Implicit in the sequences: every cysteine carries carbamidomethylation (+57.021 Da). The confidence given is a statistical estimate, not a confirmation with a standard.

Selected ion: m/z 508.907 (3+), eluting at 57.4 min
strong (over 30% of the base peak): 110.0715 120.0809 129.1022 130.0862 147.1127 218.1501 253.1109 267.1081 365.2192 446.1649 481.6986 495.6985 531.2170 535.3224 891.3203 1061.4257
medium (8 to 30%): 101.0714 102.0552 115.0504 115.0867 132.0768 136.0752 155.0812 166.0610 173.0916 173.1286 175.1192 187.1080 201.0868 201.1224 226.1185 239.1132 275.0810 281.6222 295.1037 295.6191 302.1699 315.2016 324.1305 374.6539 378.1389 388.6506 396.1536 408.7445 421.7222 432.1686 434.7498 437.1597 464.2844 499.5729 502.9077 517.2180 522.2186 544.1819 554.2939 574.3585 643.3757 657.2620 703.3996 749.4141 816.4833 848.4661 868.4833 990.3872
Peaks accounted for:
102.0552 Imm-E
110.0715 Imm-H
115.0504 int(GG)
120.0809 Imm-F
129.1022 y1-H2O
130.0862 y1-NH3
147.1127 y1
166.0610 b1
201.1224 y2-NH3
218.1501 y2
239.1132 int(TH)
267.1081 b4(2+)
295.1037 b2
295.6191 b5(2+)
324.1305 b6(2+)
365.2192 y3
378.1389 b3-H2O
388.6506 b7(2+)
396.1536 b3
437.1597 b8-H2O(2+)
446.1649 b8(2+)
464.2844 y4
495.6985 b9(2+)
502.9077 prec-H2O(3+)
531.2170 b10(2+)
535.3224 y5
749.4141 y7
891.3203 b8
990.3872 b9
1061.4257 b10
What it could be:
- [Formyl]-HETHGGEDVAVFAK [85%]
Modified residues: formylation on the N-terminus
Elemental formula: C66H97N19O23
Explained intensity: 62%
Bonds covered: 13 of 13
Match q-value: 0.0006
Neutral mass: 1523.699 Da
Residues whose order the peaks leave open: none

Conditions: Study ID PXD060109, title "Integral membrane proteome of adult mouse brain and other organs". Species sampled: Mus musculus. Recorded for this sample: genotype: wild type; material: kidney; extract: integral membrane fraction (carbonate-extracted); time: adult. Peptides were generated by digestion with trypsin.